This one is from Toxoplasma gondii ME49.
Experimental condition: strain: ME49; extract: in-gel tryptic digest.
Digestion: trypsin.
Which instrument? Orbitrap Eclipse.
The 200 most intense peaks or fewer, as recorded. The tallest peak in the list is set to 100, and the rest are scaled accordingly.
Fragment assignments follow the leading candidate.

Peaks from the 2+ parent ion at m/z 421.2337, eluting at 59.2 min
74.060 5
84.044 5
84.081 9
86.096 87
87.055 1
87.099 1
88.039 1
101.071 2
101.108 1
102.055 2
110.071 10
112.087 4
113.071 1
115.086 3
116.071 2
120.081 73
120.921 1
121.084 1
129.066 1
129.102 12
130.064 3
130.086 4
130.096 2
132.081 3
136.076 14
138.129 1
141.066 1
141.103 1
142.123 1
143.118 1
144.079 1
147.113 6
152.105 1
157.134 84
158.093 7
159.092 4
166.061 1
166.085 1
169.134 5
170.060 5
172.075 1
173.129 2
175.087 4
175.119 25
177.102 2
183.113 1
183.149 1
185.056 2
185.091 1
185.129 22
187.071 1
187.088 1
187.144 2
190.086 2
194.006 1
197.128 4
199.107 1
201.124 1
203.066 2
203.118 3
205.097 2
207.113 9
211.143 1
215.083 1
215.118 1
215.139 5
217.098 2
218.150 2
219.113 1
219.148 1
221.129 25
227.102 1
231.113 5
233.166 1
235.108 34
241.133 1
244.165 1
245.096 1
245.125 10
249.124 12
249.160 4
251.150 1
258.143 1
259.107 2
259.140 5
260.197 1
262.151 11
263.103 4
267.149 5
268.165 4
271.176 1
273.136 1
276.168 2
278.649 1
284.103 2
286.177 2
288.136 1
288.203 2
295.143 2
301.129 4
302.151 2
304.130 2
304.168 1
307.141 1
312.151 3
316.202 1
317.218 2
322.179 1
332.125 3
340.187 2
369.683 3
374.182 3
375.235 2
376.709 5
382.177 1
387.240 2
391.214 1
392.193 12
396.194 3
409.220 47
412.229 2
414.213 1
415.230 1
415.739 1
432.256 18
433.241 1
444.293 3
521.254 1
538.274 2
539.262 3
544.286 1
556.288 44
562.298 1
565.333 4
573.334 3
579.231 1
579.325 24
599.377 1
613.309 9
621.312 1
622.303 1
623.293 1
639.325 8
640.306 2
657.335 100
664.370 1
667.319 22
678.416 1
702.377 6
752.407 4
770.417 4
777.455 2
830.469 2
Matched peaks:
m/z 74.06: imm. T
m/z 86.10: imm. L/I
m/z 87.10: imm. L/I isotope
m/z 112.09: imm. R-NH3
m/z 120.08: imm. F
m/z 121.08: imm. F isotope
m/z 157.13: a_2
m/z 158.09: y_1-NH3
m/z 175.12: y_1
m/z 185.13: b_2
m/z 187.14: LT-CO internal
m/z 197.13: LT-H2O internal
m/z 207.11: FS-CO internal
m/z 215.14: LT internal
m/z 217.10: FS-H2O internal
m/z 221.13: TF-CO internal
m/z 231.11: TF-H2O internal
m/z 235.11: FS internal
m/z 245.13: y_2-NH3
m/z 249.12: TF internal
m/z 262.15: y_2
m/z 267.15: FF-CO internal
m/z 268.17: b_3-H2O
m/z 278.65: y_4(2+)
m/z 286.18: b_3
m/z 295.14: FF internal
m/z 376.71: y_6-H2O(2+)
m/z 382.18: FFS internal
m/z 391.21: y_3-H2O
m/z 392.19: y_3-NH3
m/z 396.19: TFF internal
m/z 409.22: y_3
m/z 412.23: parent-H2O(2+)
m/z 415.23: b_4-H2O
m/z 433.24: b_4
m/z 538.27: y_4-H2O
m/z 539.26: y_4-NH3
m/z 556.29: y_4
m/z 562.30: b_5-H2O
m/z 639.33: y_5-H2O
m/z 640.31: y_5-NH3
m/z 657.34: y_5
m/z 752.41: y_6-H2O
m/z 770.42: y_6
Ranking:
1) ALTFFSR, secure, 99%
Source protein: HEAT repeat-containing protein 1 (TGME49_311030, A0A125YY44) | Location: 557-563 | Taxon: Toxoplasma gondii | Neutral mass: 840.453 Da | Stretches of unproven order: none